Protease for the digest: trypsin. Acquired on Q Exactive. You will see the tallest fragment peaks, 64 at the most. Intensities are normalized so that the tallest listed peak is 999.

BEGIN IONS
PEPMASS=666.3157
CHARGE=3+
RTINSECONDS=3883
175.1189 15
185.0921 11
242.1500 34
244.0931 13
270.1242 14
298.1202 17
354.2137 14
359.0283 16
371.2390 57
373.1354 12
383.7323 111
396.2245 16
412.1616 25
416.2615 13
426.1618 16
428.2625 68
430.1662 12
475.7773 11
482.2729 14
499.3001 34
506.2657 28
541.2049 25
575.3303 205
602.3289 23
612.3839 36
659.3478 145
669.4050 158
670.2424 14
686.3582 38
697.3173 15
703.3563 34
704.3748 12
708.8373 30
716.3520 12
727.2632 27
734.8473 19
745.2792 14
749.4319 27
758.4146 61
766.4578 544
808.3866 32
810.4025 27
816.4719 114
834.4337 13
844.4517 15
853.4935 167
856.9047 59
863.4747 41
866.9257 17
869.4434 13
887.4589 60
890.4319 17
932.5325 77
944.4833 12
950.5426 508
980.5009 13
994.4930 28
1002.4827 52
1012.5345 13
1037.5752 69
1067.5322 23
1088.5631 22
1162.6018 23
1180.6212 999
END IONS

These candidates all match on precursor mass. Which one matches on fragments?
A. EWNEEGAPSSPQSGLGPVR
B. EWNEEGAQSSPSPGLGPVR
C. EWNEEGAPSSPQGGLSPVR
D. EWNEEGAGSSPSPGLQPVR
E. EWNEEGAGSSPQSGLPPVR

D fits best. Matched b and y ions by option: 5 for A, 5 for B, 4 for C, 12 for D and 8 for E.

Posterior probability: 99%
Peak identities:
| m/z | ion |
|---|---|
| 766.4578 | y7 |
| 950.5426 | y9 |
| 853.4935 | y8 |
| 669.4050 | y6 |
| 383.7323 | y7^2+ |
| 932.5325 | y9-H2O |
| 1037.5752 | y10 |
| 371.2390 | y3 |
| 612.3839 | y5 |
| 242.1500 | LQ internal |
| 499.3001 | y4 |
| 727.2632 | b6-H2O |
| 749.4319 | y7-NH3 |
| 541.2049 | b4-H2O |
| 412.1616 | b3-H2O |
| 298.1202 | b2-H2O |
| 396.2245 | PGLQ internal |
| 175.1189 | y1 |
| 670.2424 | b5-H2O |
| 354.2137 | y3-NH3 |
| 482.2729 | y4-NH3 |
| 745.2792 | b6 |
| 244.0931 | NE internal |
| 373.1354 | NEE internal |
| 475.7773 | y9^2+ |
| 185.0921 | SP internal |